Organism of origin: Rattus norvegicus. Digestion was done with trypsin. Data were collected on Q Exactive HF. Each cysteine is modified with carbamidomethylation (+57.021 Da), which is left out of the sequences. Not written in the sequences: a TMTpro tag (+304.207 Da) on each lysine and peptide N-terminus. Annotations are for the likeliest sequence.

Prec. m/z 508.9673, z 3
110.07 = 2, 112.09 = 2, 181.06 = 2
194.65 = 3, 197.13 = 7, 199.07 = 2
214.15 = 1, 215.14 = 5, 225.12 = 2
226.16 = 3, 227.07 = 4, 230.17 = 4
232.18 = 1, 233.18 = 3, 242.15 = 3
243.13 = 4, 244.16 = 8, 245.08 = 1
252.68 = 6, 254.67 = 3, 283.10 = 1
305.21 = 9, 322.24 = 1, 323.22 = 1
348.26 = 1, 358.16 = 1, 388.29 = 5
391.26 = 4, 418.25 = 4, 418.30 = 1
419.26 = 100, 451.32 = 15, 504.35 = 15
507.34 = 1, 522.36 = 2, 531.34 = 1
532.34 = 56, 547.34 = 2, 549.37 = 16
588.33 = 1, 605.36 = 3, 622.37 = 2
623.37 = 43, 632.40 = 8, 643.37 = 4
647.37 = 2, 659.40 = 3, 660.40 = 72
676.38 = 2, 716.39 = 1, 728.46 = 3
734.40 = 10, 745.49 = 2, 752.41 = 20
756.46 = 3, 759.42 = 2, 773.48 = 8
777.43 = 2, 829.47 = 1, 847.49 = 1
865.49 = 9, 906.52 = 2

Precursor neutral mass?
With 1.00728 as the proton mass, (m/z − 1.00728) × 3 = 1523.880 Da.

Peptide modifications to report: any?
No modifications to list.

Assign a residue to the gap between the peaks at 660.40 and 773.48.
Measured gap 113.08 versus residue mass 113.08: a match to leucine or isoleucine (L/I).

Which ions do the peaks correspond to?
451.32 (y1), 226.16 (y1^2), 254.67 (y2^2), 623.37 (y3), 752.41 (y4), 865.49 (y5), 419.26 (b1), 532.34 (b2), 660.40 (b3), 773.48 (b4), 605.36 (y3-H2O), 734.40 (y4-H2O), 847.49 (y5-H2O), 643.37 (b3-NH3), 756.46 (b4-NH3), 391.26 (a1), 504.35 (a2), 632.40 (a3), 745.49 (a4), 214.15 (int IQ-CO), 215.14 (int LE-CO), 225.12 (int LE-H2O), 227.07 (int ED-H2O), 242.15 (int IQ), 243.13 (int LE), 245.08 (int ED), 358.16 (int LED), 305.21 (whole tag)

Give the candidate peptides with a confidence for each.
1) NIQLEDGK - 99%

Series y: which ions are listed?
y1, y2, y3, y4 and y5.